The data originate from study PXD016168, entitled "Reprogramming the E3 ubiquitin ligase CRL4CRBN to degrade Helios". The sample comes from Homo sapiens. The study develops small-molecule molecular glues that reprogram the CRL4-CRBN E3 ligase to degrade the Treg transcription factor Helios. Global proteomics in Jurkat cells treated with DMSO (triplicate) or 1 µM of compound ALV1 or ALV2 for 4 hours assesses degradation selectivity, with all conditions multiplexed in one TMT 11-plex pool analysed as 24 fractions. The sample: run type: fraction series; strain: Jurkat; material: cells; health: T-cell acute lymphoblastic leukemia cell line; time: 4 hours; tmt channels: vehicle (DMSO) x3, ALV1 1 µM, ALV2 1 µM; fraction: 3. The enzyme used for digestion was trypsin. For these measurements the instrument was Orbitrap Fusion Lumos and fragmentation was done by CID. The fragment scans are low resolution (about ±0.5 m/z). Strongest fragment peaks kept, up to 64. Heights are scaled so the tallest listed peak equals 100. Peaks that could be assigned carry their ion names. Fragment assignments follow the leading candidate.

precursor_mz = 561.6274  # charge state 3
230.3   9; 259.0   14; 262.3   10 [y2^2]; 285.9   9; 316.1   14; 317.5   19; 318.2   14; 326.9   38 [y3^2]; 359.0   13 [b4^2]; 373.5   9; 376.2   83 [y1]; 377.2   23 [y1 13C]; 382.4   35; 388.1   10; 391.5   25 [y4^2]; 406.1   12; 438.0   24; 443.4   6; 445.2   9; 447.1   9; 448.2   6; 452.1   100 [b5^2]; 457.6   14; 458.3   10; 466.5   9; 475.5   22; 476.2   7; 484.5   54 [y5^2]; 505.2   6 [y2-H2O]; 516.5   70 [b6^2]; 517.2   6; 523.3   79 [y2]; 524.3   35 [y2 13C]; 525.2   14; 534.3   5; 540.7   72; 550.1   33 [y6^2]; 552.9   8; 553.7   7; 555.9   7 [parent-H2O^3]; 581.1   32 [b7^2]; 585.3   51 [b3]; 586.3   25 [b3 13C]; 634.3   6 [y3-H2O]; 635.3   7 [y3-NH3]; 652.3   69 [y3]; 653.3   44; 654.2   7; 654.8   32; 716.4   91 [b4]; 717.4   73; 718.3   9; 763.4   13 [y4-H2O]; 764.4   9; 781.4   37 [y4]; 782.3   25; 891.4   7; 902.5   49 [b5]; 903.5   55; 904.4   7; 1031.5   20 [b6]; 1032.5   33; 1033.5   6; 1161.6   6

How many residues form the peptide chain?
Residues: 9.

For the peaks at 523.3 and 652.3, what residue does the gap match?
The step is 129.0; glutamate (E) has residue mass 129.0 and matches it.

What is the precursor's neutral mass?
It is 1681.860 Da, since (m/z − 1.00728) × 3 gives that value.

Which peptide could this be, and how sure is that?
(tmt)-NLQMWEEM(ox)K(tmt)
Probability correct: 99%
Runners-up: n/a

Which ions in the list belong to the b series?
b3, b4, b5, b6 and b7.

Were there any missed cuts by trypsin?
None.

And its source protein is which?
Bifunctional glutamate/proline--tRNA ligase (EPRS1, P07814), residues 319 to 327.

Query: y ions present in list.
y1, y2, y3, y4, y5 and y6.